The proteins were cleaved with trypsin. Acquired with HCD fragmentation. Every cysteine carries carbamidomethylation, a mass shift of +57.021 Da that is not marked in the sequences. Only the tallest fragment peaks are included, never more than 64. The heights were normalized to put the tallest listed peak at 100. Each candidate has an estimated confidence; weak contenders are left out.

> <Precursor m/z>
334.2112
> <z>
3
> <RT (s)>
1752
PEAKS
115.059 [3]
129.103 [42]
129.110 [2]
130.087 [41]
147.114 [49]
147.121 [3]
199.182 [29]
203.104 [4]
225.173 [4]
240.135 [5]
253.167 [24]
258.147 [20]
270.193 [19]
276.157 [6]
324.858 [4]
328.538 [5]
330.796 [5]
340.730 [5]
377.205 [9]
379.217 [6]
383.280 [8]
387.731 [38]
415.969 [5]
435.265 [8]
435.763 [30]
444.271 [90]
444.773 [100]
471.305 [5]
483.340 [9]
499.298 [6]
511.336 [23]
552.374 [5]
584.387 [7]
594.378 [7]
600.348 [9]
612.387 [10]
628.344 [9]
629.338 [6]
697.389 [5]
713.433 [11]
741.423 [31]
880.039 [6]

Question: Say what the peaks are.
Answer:
* 147.11 = y1 +K
* 276.16 = y2 +E
* 377.21 = y3 +T
* 387.73 = y6++ +RLQ
* 444.27 = y7++ +I
* 383.28 = b3 +LIR
* 129.10 = y1-H2O
* 130.09 = y1-NH3
* 258.15 = y2-H2O
* 379.22 = y6-NH3++
* 435.27 = y7-H2O++
* 199.18 = a2
* 328.54 = p-NH3+++
* 270.19 = int IR
* 499.30 = int RLQT
* 511.34 = int IRLQ
* 444.77 = y7++ M+1

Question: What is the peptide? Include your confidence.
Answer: LIRLQTEK - 99%

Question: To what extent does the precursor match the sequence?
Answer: The computed m/z is 334.2098; the error is therefore +4.1 ppm.

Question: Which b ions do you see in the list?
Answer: b3.

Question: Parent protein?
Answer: Ras association domain-containing protein 8 (RASSF8, Q8NHQ8), residues 169 to 176.